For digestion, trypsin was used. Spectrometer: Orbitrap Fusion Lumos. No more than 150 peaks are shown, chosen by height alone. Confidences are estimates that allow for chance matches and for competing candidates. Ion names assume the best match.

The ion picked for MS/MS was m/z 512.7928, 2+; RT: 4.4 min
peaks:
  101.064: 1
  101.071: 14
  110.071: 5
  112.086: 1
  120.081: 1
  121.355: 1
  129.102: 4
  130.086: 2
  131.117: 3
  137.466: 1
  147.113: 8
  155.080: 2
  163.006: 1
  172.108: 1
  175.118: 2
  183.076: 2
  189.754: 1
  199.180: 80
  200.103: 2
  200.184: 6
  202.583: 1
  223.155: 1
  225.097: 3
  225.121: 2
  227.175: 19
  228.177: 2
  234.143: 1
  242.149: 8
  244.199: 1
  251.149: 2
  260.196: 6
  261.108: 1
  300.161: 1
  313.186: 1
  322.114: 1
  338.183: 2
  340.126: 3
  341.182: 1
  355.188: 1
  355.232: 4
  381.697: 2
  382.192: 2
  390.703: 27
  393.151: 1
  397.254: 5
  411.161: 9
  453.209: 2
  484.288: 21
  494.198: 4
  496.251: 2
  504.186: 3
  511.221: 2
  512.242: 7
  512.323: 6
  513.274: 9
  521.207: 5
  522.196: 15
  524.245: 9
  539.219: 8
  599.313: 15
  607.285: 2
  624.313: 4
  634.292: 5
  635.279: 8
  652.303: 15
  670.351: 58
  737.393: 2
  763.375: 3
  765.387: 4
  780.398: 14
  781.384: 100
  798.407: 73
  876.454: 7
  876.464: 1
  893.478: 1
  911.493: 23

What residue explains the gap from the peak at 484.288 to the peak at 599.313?
Delta = 115.025; match: aspartate (D) (residue mass 115.027).

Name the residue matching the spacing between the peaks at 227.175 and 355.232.
Difference 128.057, in line with glutamine (Q) (residue mass 128.059).

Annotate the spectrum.
147.113 = y1 | 260.196 = y2 | 397.254 = y3 | 484.288 = y4 | 599.313 = y5 | 300.161 = y5(2+) | 670.351 = y6 | 798.407 = y7 | 911.493 = y8 | 227.175 = b2 | 355.232 = b3 | 765.387 = b7 | 129.102 = y1-18 | 130.086 = y1-17 | 780.398 = y7-18 | 781.384 = y7-17 | 390.703 = y7-18(2+) | 893.478 = y8-18 | 199.180 = a2 | 737.393 = a7 | 172.108 = int(QA-28) | 200.103 = int(QA) | 223.155 = int(HI-28) | 225.097 = int(SH) | 242.149 = int(LQ) | 251.149 = int(HI) | 313.186 = int(LQA) | 322.114 = int(DSH-18) | 338.183 = int(SHI) | 340.126 = int(DSH) | 411.161 = int(ADSH) | 453.209 = int(DSHI) | 101.071 = Imm-Q | 110.071 = Imm-H | 200.184 = a2 iso1 | 228.177 = b2 iso1

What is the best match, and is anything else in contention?
LLQADSHIK
Match confidence: 99%

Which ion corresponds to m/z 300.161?
m/z 300.161 is assigned as y5(2+), that is, the last 5 residues (DSHIK), charge 2+.

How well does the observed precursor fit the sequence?
From the calculated m/z, 512.7929, an error of -0.2 ppm follows.

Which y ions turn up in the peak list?
y1, y2, y3, y4, y5, y6, y7 and y8.